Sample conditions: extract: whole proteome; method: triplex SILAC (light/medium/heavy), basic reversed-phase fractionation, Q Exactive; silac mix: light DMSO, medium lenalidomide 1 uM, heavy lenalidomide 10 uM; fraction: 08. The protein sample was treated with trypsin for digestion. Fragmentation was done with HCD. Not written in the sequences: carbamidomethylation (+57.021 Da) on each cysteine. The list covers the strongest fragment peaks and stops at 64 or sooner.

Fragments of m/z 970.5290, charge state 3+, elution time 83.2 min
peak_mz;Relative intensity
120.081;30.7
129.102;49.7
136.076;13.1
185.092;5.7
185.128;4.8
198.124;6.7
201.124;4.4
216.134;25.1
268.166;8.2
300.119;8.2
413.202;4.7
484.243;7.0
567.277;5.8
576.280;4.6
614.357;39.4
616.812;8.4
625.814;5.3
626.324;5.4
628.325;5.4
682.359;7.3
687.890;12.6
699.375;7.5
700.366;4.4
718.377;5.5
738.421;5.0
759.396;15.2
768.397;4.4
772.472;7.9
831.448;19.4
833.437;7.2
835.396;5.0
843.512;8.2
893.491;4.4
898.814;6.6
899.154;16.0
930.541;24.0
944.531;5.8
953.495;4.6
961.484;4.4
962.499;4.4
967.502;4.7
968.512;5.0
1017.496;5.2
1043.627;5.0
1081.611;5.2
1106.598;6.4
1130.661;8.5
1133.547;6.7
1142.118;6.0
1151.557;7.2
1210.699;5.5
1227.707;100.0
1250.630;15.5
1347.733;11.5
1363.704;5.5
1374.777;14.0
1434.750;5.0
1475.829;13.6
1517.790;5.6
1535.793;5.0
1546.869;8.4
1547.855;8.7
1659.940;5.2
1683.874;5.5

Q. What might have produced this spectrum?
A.
- SKPSDLASTYTVLATFPSISAAQNALKK (99%)

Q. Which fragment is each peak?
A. 1227.707: y12 | 129.102: y1-18 | 614.357: y12^2 | 120.081: Imm-F | 216.134: b2 | 930.541: y9 | 899.154: y26^3 isotope | 1250.630: b12 | 759.396: b15-18^2 | 1374.777: y13 | 1475.829: y14 | 136.076: Imm-Y | 687.890: y13^2 | 1347.733: y26^2 | 1130.661: y11 | 1546.869: y15 | 616.812: b12-18^2 | 300.119: internal-PSD | 843.512: y8 | 772.472: y7 | 699.375: b7 | 682.359: b13^2 | 833.437: b16-17^2 | 1151.557: b11 | 484.243: internal-PSDLA | 198.124: b2-18 | 1133.547: b11-18 | 898.814: y26^3 | 567.277: b11-18^2 | 185.092: internal-PS | 1517.790: b15-18 | 1363.704: b13 | 1210.699: y12-17 | 628.325: b6 | 625.814: b12^2 | 1659.940: y16 | 738.421: y14^2 | 1535.793: b15 | 1434.750: b14 | 1043.627: y10 | 185.128: internal-LA | 413.202: internal-PSDL | 576.280: b11^2 | 768.397: b15^2 | 201.124: internal-TV